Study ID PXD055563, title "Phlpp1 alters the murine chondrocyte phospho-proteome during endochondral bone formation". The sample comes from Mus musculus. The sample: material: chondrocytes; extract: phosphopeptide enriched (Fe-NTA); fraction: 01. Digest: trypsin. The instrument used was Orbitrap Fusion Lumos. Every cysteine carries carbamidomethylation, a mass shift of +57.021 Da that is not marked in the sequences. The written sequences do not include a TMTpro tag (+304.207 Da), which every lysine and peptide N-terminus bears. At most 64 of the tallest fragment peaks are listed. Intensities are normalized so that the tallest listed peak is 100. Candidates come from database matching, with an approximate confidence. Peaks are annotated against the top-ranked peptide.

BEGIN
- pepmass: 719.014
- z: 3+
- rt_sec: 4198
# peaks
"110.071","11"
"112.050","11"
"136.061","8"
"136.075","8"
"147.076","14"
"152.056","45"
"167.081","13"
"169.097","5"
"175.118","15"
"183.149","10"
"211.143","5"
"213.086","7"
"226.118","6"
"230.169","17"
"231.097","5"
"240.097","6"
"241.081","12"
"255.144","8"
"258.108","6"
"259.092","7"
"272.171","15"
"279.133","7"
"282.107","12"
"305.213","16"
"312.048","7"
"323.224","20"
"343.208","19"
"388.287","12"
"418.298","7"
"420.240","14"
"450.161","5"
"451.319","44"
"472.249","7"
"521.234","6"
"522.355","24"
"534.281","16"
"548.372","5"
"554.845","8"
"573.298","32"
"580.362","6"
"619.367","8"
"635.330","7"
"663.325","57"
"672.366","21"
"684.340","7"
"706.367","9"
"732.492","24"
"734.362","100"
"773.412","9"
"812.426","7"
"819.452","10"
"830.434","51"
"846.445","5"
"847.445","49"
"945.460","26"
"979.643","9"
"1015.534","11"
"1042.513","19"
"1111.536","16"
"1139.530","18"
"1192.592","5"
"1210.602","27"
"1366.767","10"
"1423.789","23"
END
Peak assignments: [(175.118, "y_1"), (272.171, "y_2"), (343.208, "y_3"), (472.249, "y_4"), (573.298, "y_5"), (672.366, "y_6"), (773.412, "y_7"), (830.434, "y_8"), (945.460, "y_9"), (1042.513, "y_10"), (420.240, "b_1"), (534.281, "b_3"), (663.325, "b_4"), (734.362, "b_5"), (847.445, "b_6"), (255.144, "y_2-NH3"), (812.426, "y_8-H2O"), (1111.536, "y_11-H3PO4"), (1210.602, "y_12-H3PO4"), (1015.534, "b_8-H3PO4"), (635.330, "a_4"), (706.367, "a_5"), (819.452, "a_6"), (169.097, "int(AP)"), (213.086, "int(PD)"), (231.097, "int(TE)"), (240.097, "int(GEA-H2O)"), (258.108, "int(GEA)"), (305.213, "tag ion")]
Best candidate: DGGEALVS[Phospho]PDGTVTEAPR
Estimated confidence: very strong
Competing matches: none in contention
Elemental formula: C81[13C]7H145N22[15N]2O36P; Cleavages seen: 15 of 17; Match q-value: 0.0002; From protein: Putative adenosylhomocysteinase 3 (Ahcyl2, Q68FL4); Location: 102-119; Neutral mass: 2154.020 Da; Residues whose order the peaks leave open: V7-S8